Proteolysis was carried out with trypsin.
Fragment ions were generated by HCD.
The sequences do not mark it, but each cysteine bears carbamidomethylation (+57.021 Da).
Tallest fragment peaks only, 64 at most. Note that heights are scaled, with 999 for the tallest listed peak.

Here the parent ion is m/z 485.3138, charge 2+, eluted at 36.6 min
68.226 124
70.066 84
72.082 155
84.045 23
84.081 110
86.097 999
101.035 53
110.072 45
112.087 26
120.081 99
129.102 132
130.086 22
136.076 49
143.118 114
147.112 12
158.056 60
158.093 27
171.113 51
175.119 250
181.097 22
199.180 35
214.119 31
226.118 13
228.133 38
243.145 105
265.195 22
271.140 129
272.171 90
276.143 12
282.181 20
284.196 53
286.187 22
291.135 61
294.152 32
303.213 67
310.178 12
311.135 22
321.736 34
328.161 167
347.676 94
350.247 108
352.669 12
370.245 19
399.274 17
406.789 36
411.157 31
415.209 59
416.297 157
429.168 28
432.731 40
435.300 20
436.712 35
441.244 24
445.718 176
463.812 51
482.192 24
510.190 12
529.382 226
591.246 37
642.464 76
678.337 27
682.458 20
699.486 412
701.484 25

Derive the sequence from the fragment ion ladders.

The uncharged mass of the precursor at m/z 485.3138 (2+) is 968.613 Da.

In the y series, reading runs from the C-terminus and begins at water plus a proton (19.018):
y1 175.119: +156.101 = R
y2 303.213: +128.094 = K
y3 416.297: +113.084 = L/I
y4 529.382: +113.085 = L/I
y5 642.464: +113.082 = L/I
y6 699.486: +57.022 = G
Remaining mass between the last y ion and MH+: 270.13 = a gap that could be N + R

b ladder as read from the N-terminus, with a proton (1.007) as the base:
b1 101.035: +100.028 = G with the terminal +43.01
b2 158.056: +57.021 = G
b3 271.140: +113.084 = L/I
b4 328.161: +57.021 = G
b5 441.244: +113.083 = L/I

This spectrum was matched to (carb)-GGLGLILKR, which has a computed mass of 968.613 Da. The masses do not tell L from I, so that choice is not read from the ladders.

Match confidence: very strong
Peak assignments:
K-NH3 immonium: 84.081
L/I immonium: 86.097
b1: 101.035
R-NH3 immonium: 112.087
GL-CO internal: 143.118
b2: 158.056
y1-NH3: 158.093
GL internal: 171.113
y1: 175.119
GLG internal: 228.133
a3: 243.145
y4^2: 265.195
b3: 271.140
LGL internal: 284.196
y2-NH3: 286.187
y2: 303.213
y5^2: 321.736
b4: 328.161
y6^2: 350.247
y3-NH3: 399.274
y7^2: 406.789
y3: 416.297
y8^2: 435.300
b5: 441.244
y4: 529.382
y5: 642.464
y6-NH3: 682.458
y6: 699.486